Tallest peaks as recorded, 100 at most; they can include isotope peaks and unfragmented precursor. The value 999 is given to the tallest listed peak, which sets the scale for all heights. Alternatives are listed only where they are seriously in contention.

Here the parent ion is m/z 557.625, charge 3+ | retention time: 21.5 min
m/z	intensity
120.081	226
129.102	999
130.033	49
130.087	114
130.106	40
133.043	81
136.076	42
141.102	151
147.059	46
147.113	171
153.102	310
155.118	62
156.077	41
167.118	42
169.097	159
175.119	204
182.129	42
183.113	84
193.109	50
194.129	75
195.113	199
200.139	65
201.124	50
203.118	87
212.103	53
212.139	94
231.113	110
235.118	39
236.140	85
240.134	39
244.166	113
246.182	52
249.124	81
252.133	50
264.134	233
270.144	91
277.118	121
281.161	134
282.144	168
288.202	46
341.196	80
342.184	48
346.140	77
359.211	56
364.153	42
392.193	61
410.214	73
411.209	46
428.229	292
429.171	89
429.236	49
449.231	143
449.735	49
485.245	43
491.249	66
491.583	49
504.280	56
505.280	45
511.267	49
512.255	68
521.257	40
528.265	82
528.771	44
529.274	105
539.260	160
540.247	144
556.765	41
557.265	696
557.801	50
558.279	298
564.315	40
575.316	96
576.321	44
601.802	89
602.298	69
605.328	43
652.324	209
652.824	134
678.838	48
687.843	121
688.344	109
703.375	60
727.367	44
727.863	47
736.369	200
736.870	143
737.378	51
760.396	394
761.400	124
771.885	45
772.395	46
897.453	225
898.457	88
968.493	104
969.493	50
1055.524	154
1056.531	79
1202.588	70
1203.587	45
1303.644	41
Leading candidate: KAPATFSAHGQASIER
Match confidence: 99%
Alternative assignments: none found
Elemental formula: C72H115N23O23
Matched intensity: 37%
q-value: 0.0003
Measured neutral mass: 1669.853 Da
Identified fragments: y1+ = 175.119; y4+ = 504.280; y5+ = 575.316; y7+ = 760.396; y8+ = 897.453; y8++ = 449.231; y10+ = 1055.524; y10++ = 528.265; y11+ = 1202.588; y11++ = 601.802; y12+ = 1303.644; y12++ = 652.324; y13++ = 687.843; y14++ = 736.369; y14+++ = 491.249; y15++ = 771.885; b2+ = 200.139; b7+ = 703.375; b10+ = 968.493; y13-H2O++ = 678.838; y14-H2O++ = 727.367; y14-NH3++ = 727.863; b2-H2O+ = 182.129; b2-NH3+ = 183.113; int(APA) = 240.134; int(PAT-H2O) = 252.133; int(PAT) = 270.144; imm(F) = 120.081; y8++ isotope = 449.735; y14+++ isotope = 491.583; y10++ isotope = 528.771; y5+ isotope = 576.321; y12++ isotope = 652.824; y13++ isotope = 688.344; y14++ isotope = 736.870; y14++ 2nd isotope = 737.378; y7+ isotope = 761.400; y8+ isotope = 898.457; b10+ isotope = 969.493; y10+ isotope = 1056.531; y11+ isotope = 1203.587

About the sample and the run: The biological material was derived from Trichuris suis. Proteins were cut into peptides with trypsin. MS/MS acquired on Q Exactive.